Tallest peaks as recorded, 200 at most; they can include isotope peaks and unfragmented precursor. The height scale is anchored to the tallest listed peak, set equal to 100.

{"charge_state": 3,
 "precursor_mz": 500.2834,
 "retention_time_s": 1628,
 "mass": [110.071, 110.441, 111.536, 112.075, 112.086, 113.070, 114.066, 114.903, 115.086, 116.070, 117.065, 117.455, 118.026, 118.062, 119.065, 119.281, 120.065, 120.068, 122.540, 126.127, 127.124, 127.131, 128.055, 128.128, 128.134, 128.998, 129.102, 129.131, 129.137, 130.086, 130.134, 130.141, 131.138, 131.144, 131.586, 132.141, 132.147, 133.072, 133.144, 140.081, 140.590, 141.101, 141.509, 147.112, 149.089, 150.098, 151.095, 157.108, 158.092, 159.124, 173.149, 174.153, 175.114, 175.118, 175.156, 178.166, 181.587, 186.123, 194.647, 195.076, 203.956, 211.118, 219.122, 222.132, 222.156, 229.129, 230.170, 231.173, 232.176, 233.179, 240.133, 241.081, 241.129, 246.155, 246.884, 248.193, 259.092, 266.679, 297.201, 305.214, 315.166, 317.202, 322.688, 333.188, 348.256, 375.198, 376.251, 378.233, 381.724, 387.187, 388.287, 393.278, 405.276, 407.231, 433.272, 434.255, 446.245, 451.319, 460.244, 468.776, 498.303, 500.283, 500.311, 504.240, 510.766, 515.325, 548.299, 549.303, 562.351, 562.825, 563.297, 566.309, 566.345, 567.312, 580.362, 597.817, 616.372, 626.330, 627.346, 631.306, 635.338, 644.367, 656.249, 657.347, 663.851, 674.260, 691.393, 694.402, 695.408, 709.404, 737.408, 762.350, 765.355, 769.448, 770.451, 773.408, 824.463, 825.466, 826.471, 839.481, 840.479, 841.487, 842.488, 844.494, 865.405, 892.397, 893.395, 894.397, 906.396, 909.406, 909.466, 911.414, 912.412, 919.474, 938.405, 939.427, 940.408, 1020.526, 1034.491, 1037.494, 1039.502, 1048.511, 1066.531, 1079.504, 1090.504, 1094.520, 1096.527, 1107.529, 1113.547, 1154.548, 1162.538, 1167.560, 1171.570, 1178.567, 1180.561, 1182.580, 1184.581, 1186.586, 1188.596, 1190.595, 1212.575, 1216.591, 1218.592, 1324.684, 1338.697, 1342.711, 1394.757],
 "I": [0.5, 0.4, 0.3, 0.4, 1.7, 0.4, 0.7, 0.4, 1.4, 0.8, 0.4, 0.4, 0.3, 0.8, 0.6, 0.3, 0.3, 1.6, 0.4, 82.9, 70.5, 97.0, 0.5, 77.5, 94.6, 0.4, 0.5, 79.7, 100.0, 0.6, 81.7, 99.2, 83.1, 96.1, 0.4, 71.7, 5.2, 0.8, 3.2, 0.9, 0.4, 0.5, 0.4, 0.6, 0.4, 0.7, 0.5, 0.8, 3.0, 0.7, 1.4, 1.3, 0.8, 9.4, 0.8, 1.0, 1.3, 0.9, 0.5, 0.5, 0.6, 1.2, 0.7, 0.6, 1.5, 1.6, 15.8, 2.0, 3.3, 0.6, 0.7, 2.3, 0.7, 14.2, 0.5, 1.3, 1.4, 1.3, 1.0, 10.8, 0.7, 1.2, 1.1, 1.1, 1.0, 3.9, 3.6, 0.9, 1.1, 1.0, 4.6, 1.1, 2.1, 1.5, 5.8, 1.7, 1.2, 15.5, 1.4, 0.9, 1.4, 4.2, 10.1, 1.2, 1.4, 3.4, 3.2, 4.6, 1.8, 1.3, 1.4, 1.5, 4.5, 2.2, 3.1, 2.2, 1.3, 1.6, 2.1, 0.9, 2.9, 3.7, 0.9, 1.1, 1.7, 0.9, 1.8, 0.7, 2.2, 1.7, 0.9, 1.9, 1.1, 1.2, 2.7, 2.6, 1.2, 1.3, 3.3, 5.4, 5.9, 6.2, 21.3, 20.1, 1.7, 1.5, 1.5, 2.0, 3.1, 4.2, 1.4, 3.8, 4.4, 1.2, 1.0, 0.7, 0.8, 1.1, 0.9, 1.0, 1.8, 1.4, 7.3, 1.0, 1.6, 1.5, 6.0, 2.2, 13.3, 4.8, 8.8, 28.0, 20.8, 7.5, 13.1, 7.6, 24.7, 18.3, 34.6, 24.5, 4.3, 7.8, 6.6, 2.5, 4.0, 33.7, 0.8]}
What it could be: {"(tmtpro)-EEK(tmtpro)EEAR": 0.90}
Modifications: a TMTpro tag on the N-terminus and a TMTpro tag on K3
Formula: C51[13C]14H109N13[15N]4O22
Backbone bonds with an ion: 6 of 6
Matched peaks:
112.086: R-NH3 immonium
126.127: reporter
127.124: reporter
127.131: reporter
128.128: reporter
128.134: reporter
129.131: reporter
129.137: reporter
130.134: reporter
130.141: reporter
131.138: reporter
131.144: reporter
132.141: reporter
132.147: reporter
133.144: reporter
157.108: y1-H2O+
158.092: y1-NH3+
175.118: y1+
229.129: y2-NH3+
246.155: y2+
305.214: tag ion
375.198: y3+
434.255: b1+
468.776: y5++
498.303: b3++
500.283: precursor+++
504.240: y4+
562.825: b4++
563.297: b2+
627.346: b5++

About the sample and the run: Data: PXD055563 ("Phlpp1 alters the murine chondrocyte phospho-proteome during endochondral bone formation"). Sample source (organism): Mus musculus. Conditions of this sample: material: chondrocytes; extract: total protein (unenriched); fraction: 03. Protein cleavage by trypsin. Instrument = Orbitrap Fusion Lumos.